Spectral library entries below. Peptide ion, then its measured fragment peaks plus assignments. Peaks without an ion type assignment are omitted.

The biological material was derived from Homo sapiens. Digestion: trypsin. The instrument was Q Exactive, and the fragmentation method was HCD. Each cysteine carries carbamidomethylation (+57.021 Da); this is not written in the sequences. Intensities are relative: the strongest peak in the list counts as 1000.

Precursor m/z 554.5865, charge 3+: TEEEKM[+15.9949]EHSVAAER
> 1045.470 58 (y9)
> 981.471 76 (y9-CH4SO)
> 898.433 143 (y8)
> 780.850 62 (y13^2+)
> 771.844 67 (y13-H2O^2+)
> 769.392 156 (y7)
> 748.848 74 (y13-CH4SO^2+)
> 716.327 299 (y12^2+)
> 707.324 380 (y12-H2O^2+)
> 684.328 283 (y12-CH4SO^2+)
> 651.806 179 (y11^2+)
> 642.802 72 (y11-H2O^2+)
> 632.334 630 (y6)
> 619.807 55 (y11-CH4SO^2+)
> 587.286 200 (y10^2+)
> 548.581 146 (p-H2O^3+)
> 545.306 255 (y5)
> 533.252 168 (p-CH4SO^3+)
> 523.239 145 (y9^2+)
> 521.240 62 (y13^3+ M+1)
> 520.901 43 (y13^3+)
> 515.711 43 (b8^2+)
> 491.243 48 (y9-CH4SO^2+)
> 446.235 418 (y4)
> 375.198 129 (y3)
> 360.140 127 (b3)
> 259.092 64 (EE internal)
> 241.081 47 (EE-H2O internal)
> 231.097 684 (b2)
> 203.103 1000 (a2)
> 175.119 366 (y1)
> 110.072 266 (immonium H)
> 102.055 128 (immonium E)
Confidence in the match: almost certain, 99%